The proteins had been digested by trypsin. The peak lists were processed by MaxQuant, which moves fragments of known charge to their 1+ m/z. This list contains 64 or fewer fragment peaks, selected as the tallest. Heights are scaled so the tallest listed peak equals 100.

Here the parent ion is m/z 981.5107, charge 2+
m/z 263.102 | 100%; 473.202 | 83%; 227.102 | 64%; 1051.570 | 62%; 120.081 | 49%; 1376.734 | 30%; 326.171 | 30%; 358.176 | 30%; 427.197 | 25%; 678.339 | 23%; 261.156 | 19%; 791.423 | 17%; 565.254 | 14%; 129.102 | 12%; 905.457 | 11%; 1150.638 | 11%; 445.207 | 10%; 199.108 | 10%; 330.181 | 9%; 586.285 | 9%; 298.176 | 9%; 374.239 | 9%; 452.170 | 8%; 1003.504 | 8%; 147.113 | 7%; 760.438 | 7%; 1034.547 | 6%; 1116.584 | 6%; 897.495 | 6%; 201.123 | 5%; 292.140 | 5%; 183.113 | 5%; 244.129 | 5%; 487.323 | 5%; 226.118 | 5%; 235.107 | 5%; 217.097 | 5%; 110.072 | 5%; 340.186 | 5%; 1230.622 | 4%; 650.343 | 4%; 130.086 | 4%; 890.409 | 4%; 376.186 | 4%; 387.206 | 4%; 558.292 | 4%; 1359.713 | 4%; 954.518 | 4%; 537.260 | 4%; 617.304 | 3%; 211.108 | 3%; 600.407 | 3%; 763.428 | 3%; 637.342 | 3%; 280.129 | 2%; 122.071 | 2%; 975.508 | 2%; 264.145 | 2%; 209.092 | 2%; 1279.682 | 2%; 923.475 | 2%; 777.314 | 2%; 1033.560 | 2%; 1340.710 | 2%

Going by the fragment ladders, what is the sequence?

From precursor m/z 981.5107 and charge 2+, the neutral mass comes to 1961.007 Da.

The y series is read from the C-terminus and starts from water plus a proton (19.018):
y1 147.113: +128.095 = K
y2 261.156: +114.043 = N
y3 374.239: +113.083 = L/I
y4 487.323: +113.084 = L/I
y5 600.407: +113.084 = L/I
y6 760.438: +160.031 = C(+57.02)
y7 897.495: +137.057 = H
y8 954.518: +57.023 = G
y9 1051.570: +97.052 = P
y10 1150.638: +99.068 = V
y11 1279.682: +129.044 = E
y12 1376.734: +97.052 = P
From the last y ion to the intact peptide (MH+): 585.28 = an unresolved gap

b series, reading in from the N-terminus, initial value a proton (1.007):
b? 211.108: +210.101 = an unresolved gap
b? 358.176: +147.068 = F
b? 473.202: +115.026 = D
b? 586.285: +113.083 = L/I

These singly charged ions give only part of the sequence: [210.101 Da]FDLPEVPGHC[+57.0215]LLLNK. Each L may be isoleucine.

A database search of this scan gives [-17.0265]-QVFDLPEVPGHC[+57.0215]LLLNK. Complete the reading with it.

- [-17.0265]-QV: calculated 210.100, observed 210.101
Whole peptide: calculated 1961.008 Da, measured 1961.007.

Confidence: almost certain, 99%
Fragment annotation: H immonium = 110.072, F immonium = 120.081, y1-H2O = 129.102, y1-NH3 = 130.086, y1 = 147.113, a2 = 183.113, int PE-CO = 199.108, int PE-H2O = 209.092, b2 = 211.108, int PE = 227.102, int FD-CO = 235.107, y2-NH3 = 244.129, y2 = 261.156, int FD = 263.102, int PGH = 292.140, int DLP = 326.171, a3 = 330.181, int LPE = 340.186, b3 = 358.176, y3 = 374.239, int FDL = 376.186, int C[+57.0215]LL = 387.206, a4 = 445.207, int PGHC[+57.0215] = 452.170, b4 = 473.202, y4 = 487.323, a5 = 558.292, int PGHC[+57.0215]L = 565.254, b5 = 586.285, y5 = 600.407, int PEVPGH = 617.304, int PGHC[+57.0215]LL = 678.339, y6 = 760.438, y7 = 897.495, y8 = 954.518, y9-NH3 = 1034.547, y9 = 1051.570, y10 = 1150.638, y11 = 1279.682, y12-NH3 = 1359.713, y12 = 1376.734